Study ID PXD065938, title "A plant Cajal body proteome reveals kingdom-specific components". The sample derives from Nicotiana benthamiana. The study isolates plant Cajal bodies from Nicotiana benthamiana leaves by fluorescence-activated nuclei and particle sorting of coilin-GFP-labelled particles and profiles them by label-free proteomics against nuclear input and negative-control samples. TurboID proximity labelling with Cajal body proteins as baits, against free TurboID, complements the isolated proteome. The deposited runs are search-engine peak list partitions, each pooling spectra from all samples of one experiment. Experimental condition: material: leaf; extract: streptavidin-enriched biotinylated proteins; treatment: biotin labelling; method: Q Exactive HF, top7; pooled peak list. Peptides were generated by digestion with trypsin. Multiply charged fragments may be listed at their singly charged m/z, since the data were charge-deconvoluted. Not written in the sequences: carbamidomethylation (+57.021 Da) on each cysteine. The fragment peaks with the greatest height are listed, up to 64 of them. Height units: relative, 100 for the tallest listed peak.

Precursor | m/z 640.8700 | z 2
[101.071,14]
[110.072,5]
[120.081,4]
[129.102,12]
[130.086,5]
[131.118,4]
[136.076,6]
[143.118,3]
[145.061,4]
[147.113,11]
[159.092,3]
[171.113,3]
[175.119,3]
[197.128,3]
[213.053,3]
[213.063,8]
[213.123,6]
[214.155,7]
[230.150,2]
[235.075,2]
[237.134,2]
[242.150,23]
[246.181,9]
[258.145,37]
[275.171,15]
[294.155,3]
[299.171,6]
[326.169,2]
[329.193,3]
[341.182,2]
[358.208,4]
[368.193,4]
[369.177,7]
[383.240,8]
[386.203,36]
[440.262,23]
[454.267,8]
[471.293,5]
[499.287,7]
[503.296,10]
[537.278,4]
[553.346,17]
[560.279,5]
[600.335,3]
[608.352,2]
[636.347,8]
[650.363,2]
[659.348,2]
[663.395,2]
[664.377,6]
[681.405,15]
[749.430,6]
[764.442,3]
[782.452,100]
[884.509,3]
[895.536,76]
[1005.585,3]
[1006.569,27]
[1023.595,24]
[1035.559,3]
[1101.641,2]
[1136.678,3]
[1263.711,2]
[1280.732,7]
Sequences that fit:
1. SGLQITQLGHVK (prob. 0.99)
Elemental formula: C56H97N17O17
Error: +0.5 ppm
Cleavages seen: 10 of 11
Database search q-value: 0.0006
Precursor neutral mass: 1279.725 Da
Specificity: one end was not made by the enzyme
Stretches of unproven order: S1-G2
Ion assignments:
147.113	y1
246.181	y2
383.240	y3
440.262	y4
553.346	y5
681.405	y6
782.452	y7
895.536	y8
1023.595	y9
1136.678	y10
145.061	b2
258.145	b3
386.203	b4
499.287	b5
600.335	b6
1035.559	b10
129.102	y1-H2O
130.086	y1-NH3
664.377	y6-NH3
764.442	y7-H2O
1005.585	y9-H2O
1006.569	y9-NH3
503.296	y9-H2O++
368.193	b4-H2O
369.177	b4-NH3
230.150	a3
358.208	a4
471.293	a5
1280.732	prec
143.118	GL-CO internal
171.113	GL internal
214.155	LQ-CO internal
237.134	HV internal
242.150	LQ internal
294.155	GHV internal
299.171	GLQ internal
101.071	Imm-Q
110.072	Imm-H